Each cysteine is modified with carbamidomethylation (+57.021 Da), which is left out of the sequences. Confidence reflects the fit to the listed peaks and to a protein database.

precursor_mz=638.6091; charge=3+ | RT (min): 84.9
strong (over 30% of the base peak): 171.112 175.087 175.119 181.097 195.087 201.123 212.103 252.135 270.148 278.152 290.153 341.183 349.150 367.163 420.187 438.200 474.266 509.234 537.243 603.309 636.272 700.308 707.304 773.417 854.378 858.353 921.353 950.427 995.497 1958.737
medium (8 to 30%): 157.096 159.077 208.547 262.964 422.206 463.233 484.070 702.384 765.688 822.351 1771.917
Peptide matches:
#1 HGLNDYTGW[+15.9949]FAGDADMK (confidence 90%)
Mods: oxidation on W9
Elemental formula: C84H116N22O28S
Calculated mass: 1912.8050 Da
Precursor error: +0.2 ppm
Intensity explained: 22%
Organism: Cupriavidus metallidurans
Precursor neutral mass: 1912.805 Da
Stretches of unproven order: H1-G2, L3-D5, T7-W9, G12-D15, M16-K17
Annotated peaks: 537.243 b5, 278.152 y2, 707.304 y7, 854.378 y8, 700.308 b6, 195.087 b2, 636.272 y6

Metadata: The sample was taken from Cupriavidus metallidurans CH34. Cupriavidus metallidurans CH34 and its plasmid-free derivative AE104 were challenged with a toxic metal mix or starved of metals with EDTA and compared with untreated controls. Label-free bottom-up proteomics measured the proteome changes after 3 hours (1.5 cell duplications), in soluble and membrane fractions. Experimental condition: medium: Tris-buffered mineral salt medium with sodium gluconate. For digestion, trypsin was used. Instrument: Orbitrap Exploris 480, HCD.